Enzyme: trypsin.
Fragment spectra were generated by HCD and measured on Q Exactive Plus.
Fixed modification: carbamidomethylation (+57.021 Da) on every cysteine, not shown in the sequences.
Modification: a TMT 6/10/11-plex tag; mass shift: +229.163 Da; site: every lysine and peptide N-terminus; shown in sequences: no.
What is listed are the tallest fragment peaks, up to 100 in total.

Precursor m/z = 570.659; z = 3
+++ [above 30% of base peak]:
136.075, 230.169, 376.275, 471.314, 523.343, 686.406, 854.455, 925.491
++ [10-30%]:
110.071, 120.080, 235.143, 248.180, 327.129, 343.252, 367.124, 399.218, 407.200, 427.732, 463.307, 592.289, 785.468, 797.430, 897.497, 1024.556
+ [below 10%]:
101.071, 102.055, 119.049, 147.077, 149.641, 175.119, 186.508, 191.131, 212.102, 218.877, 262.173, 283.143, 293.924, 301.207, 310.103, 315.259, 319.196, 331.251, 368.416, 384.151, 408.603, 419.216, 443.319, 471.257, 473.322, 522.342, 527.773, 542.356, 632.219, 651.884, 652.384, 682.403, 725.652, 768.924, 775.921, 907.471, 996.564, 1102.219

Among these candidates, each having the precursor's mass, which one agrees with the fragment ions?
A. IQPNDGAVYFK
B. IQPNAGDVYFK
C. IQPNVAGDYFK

Option: A; peptide: IQPNDGAVYFK. Looking at matched b and y ions, we get 12 for A, 10 for B and 8 for C.

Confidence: 99%
Ion assignments: 101.071 = immonium Q | 120.080 = immonium F | 136.075 = immonium Y | 212.102 = internal PN | 230.169 = whole tag | 262.173 = y2²⁺ | 315.259 = a1 | 327.129 = internal PND | 343.252 = b1 | 376.275 = y1 | 384.151 = internal PNDG | 443.319 = a2 | 471.314 = b2 | 523.343 = y2 | 682.403 = b4 | 686.406 = y3 | 785.468 = y4 | 797.430 = b5 | 854.455 = b6 | 897.497 = a7 | 907.471 = b7-H2O | 925.491 = b7 | 996.564 = a8 | 1024.556 = b8